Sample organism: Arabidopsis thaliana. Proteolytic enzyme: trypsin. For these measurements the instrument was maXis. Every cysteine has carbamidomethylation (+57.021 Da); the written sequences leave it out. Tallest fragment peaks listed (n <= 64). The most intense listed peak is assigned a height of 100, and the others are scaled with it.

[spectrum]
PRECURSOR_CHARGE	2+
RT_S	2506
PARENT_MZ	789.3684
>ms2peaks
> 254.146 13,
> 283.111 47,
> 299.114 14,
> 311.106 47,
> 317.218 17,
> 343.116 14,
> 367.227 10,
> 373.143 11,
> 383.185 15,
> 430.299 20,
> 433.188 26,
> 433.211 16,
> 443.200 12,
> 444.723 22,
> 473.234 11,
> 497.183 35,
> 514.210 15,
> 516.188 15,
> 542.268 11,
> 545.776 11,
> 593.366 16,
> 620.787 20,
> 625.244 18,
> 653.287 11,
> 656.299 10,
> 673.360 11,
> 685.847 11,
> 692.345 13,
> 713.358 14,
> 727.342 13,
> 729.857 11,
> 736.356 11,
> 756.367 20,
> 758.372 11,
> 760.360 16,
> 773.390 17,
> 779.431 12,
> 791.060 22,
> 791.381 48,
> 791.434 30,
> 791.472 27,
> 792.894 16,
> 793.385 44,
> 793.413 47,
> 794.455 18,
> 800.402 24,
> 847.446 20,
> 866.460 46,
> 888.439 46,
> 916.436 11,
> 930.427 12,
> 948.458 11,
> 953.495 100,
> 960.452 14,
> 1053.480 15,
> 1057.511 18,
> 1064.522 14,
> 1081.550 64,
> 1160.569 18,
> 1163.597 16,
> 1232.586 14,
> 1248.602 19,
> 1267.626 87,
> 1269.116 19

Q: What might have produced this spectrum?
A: M(ox)YWQSSGEYLAVK (0.99)

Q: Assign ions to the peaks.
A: [(317.218, "y3"), (430.299, "y4"), (593.366, "y5"), (779.431, "y7"), (866.460, "y8"), (953.495, "y9"), (1081.550, "y10"), (1267.626, "y11"), (311.106, "b2"), (497.183, "b3"), (625.244, "b4"), (1064.522, "y10-NH3"), (433.188, "b3-CH4SO"), (283.111, "a2")]

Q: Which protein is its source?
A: Eukaryotic translation initiation factor 3 subunit B (TIF3B1, Q9C5Z1), residues 412 to 424; number of other genes with the same peptide: 4.

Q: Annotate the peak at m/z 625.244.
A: The signal at m/z 625.244 corresponds to b4, namely the first 4 residues (MYWQ), charge 1+.

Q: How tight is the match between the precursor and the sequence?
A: The theoretical m/z is 789.3689, which gives an error of -0.6 ppm.

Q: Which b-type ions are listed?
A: b2, b3 and b4.